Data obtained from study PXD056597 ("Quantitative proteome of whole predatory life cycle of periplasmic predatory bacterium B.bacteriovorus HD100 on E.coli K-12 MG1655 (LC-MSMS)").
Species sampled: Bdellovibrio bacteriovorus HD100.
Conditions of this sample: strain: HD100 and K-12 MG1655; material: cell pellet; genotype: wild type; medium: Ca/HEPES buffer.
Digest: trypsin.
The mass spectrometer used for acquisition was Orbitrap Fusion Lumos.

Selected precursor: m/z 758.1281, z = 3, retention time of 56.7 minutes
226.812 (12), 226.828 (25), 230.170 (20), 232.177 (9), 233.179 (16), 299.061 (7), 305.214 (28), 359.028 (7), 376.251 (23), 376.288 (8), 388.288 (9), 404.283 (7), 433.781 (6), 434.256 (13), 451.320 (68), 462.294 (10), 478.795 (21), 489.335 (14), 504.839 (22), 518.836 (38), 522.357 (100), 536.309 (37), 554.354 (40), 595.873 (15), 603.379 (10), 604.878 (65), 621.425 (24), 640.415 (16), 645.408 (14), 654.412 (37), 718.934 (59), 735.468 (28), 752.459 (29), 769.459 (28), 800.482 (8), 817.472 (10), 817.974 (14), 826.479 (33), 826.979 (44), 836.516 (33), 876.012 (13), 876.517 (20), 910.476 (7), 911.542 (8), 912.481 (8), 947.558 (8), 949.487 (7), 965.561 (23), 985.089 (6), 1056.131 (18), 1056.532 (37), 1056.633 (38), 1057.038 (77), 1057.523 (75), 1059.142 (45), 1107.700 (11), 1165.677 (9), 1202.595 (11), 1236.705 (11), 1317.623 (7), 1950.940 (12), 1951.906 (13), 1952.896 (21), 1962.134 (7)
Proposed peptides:
  (+304.21)-EK(+304.21)GIATVETNVAK(+304.21) (prob. 0.99)
Formula: C82[13C]21H177N19[15N]6O30
Bonds covered: 12 of 12
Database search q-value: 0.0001
Source protein: MaoC family protein (maoC, Q6MPS9)
Species: Bdellovibrio bacteriovorus
Measured neutral mass: 2271.362 Da
Order taken from the database: none
Peak annotations:
522.357: y_2
451.320: y_1
604.878: b_6^2
718.934: b_8^2
826.979: b_10^2 13C
554.354: b_5^2
518.836: b_4^2
654.412: b_7^2
836.516: y_5
826.479: b_10^2
752.459: precursor-NH3^3
769.459: b_9^2
305.214: whole tag
735.468: y_4
621.425: y_3
965.561: y_6
876.517: b_11^2 13C
595.873: b_6-H2O^2
817.974: b_10-NH3^2
645.408: b_7-H2O^2
434.256: b_1
876.012: b_11^2
1107.700: b_5
1236.705: y_9
817.472: b_10-H2O^2
462.294: b_3^2
1165.677: y_8
433.781: b_2^2
Probable co-eluting peptide: (+304.21)-AINYGYTDDRVYSK(+304.21) [z=3] - b_2 489.335, b_3 603.379, y_4 800.482, b_8 1202.595, b_9 1317.623